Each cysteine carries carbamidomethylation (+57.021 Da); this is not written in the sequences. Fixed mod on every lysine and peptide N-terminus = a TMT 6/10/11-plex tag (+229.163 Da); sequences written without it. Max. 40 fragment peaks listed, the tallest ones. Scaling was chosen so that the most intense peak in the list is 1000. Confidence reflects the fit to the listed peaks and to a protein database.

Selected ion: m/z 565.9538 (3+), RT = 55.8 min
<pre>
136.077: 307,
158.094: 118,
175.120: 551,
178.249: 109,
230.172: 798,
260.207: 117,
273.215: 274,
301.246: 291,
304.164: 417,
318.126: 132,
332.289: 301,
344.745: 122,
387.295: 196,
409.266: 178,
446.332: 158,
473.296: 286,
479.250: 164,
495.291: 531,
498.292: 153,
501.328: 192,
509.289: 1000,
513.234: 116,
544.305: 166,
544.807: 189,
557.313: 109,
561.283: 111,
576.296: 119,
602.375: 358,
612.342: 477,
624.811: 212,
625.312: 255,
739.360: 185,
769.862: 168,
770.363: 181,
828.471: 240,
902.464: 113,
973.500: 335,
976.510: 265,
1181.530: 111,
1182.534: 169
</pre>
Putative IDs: {"ERPSEEYQLCR": 0.99}
Chemical formula: C68[13C]4H115N20[15N]O24S
Error: +8.6 ppm
Explained intensity: 30%
Bond coverage: 5 of 10
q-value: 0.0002
Order not fixed by the main ion series: E1-R2, P3-E6, L9-C10
Fragment ions: 136.077 Y immonium; 158.094 y1-NH3; 175.120 y1; 230.172 whole tag; 318.126 y2-NH3; 479.250 b6²⁺; 498.292 b2-NH3; 576.296 y4; 624.811 b8²⁺; 625.312 b8²⁺ M+1; 739.360 y5; 1181.530 y9

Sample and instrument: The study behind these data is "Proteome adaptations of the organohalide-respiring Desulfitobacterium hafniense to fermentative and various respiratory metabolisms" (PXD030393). The sample is from Desulfitobacterium hafniense DCB-2. Experimental condition: strain: DCB-2; material: cells; extract: OFF-Gel peptide fraction; fraction: 02. Peptides were generated by digestion with trypsin. The measurements used Orbitrap Fusion Lumos as the mass spectrometer and HCD for fragmentation.